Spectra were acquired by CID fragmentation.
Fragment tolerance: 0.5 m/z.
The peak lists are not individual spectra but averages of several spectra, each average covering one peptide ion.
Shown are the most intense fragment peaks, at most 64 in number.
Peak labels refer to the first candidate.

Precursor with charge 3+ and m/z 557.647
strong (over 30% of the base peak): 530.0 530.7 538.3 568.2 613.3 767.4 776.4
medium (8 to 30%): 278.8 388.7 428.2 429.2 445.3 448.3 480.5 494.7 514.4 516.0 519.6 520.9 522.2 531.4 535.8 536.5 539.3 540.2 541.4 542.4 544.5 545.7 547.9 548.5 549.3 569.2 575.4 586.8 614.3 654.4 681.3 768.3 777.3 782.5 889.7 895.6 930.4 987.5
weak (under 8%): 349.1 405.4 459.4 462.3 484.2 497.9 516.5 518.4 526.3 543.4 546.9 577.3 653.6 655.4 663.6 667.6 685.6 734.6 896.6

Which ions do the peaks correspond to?
459.4 y5, 613.3 y7 +GP, 776.4 y8 +Y, 388.7 y8^2+, 445.3 y9^2+ +L, 586.8 y12^2+ +GIL, 782.5 b7, 895.6 b8 +L, 448.3 b8^2+, 530.0 b9^2+ +Y, 734.6 b14^2+, 520.9 b9-18^2+, 278.8 b5^2+ or y6^2+, 538.3 b5-18 or y6-18, 614.3 y7 isotope, 777.3 y8 isotope, 896.6 b8 isotope

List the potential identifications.
KPWSGILLYGPPGTGK (0.99)